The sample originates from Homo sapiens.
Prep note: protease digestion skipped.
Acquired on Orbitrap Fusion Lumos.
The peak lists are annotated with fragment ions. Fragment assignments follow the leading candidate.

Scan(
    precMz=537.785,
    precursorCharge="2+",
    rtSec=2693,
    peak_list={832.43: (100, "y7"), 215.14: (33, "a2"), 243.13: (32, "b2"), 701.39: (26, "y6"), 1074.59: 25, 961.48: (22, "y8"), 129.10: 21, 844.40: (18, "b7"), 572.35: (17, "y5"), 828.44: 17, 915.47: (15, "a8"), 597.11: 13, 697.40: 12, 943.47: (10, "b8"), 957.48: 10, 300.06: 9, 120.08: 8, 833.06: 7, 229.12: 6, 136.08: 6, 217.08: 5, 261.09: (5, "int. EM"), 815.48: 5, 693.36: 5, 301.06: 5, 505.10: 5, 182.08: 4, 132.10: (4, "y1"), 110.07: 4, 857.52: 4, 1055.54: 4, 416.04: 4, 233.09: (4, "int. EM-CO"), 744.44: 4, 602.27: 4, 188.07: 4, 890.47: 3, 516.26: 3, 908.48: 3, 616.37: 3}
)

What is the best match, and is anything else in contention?
LEMEGRQVL 99%

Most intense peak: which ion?
Ion: y7. m/z: 832.43. Corresponds to the last 7 residues (MEGRQVL), charge 1+.

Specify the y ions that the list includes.
y1, y5, y6, y7 and y8.